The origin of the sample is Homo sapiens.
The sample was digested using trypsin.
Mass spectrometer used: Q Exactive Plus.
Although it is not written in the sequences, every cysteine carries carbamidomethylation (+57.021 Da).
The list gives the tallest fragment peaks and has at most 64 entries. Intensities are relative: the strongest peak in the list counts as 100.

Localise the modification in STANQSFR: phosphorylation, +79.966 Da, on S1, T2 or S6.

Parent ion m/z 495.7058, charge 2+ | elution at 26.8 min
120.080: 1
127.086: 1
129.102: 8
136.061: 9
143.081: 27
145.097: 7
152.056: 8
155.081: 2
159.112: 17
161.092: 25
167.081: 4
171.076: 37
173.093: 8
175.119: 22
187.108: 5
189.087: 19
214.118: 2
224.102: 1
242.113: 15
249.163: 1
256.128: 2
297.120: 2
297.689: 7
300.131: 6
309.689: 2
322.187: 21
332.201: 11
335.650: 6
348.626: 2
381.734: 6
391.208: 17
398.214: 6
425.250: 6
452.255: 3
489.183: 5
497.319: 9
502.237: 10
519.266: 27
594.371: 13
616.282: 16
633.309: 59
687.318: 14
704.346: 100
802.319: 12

S6 is the modified position, so the peptide reads STANQS(+79.97)FR. S6 accounts for b2 at 189.087, y3 at 489.183 and y6 at 802.319, which T2 cannot do. Evidence: b2 at 189.087, y3 at 489.183 and y6 at 802.319. Fits S6. Does not fit S1.

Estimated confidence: very strong
Annotation:
  120.08 F immonium
  145.10 internal TA-CO
  155.08 internal TA-H2O
  161.09 a2
  171.08 b2-H2O
  173.09 internal TA
  175.12 y1
  189.09 b2
  242.11 b3-H2O
  322.19 y2
  391.21 y3-H3PO4
  489.18 y3
  519.27 y4-H3PO4
  633.31 y5-H3PO4
  704.35 y6-H3PO4
  802.32 y6